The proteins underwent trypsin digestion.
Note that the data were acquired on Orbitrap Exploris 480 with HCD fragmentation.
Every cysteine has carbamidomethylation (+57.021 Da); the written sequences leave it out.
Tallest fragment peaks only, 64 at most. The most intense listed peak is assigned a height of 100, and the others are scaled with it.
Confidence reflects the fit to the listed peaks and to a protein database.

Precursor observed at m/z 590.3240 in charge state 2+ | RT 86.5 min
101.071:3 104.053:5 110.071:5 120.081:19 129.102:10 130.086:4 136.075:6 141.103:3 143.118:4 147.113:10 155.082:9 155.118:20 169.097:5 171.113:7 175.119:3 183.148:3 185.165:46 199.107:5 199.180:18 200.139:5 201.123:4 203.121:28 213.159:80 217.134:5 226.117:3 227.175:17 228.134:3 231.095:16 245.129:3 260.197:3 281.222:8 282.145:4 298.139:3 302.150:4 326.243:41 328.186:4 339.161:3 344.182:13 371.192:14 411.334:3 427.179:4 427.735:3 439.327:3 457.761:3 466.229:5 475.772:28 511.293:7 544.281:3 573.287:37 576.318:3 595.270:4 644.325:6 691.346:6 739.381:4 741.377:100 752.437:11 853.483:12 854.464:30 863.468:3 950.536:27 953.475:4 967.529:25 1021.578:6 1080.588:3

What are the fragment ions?
y1-H2O: 129.102
y1-NH3: 130.086
immonium Y: 136.075
y1: 147.113
a2: 185.165
b2: 213.159
b3: 328.186
y5: 576.318
y6: 739.381

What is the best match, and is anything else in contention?
VLDLYCIVGK
Estimated confidence: 0.99
Likely interfering peptide: VLILPAPAEEK, 2+, precursor 590.35. Ions: b3 326.243, b4 439.327, y5 573.287, y6 644.325, y7 741.377, y8 854.464